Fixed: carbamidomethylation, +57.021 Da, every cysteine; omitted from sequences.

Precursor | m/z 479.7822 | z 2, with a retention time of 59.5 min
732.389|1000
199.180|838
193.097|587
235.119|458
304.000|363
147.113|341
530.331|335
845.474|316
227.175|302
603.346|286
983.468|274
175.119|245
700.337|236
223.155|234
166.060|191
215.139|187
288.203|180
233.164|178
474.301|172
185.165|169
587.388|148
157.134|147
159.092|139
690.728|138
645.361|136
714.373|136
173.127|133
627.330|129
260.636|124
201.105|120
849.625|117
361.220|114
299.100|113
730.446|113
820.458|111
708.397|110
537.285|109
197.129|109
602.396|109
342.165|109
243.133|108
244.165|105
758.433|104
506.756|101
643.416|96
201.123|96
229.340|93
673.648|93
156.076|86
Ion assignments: 175.12 -> y1 | 199.18 -> a2 | 227.18 -> b2 | 361.22 -> y3 | 474.30 -> y4 | 603.35 -> y5 | 714.37 -> y6-H2O | 732.39 -> y6 | 845.47 -> y7
Peptide candidates:
#1 LLEELVSR, 99%
PTMs: none | Calculated monoisotopic mass: 957.5495 Da | Protein: TBC1 domain family member 22A (TBC1D22A, A0A3Q1M7I1) | Position in protein: 380-387 | Stretches of unproven order: V6-S7

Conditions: The sample was sourced from Bos taurus. Conditions of this sample: material: hypothalamic arcuate nucleus. The enzyme used for digestion was trypsin. Acquisition: HCD on Q Exactive HF.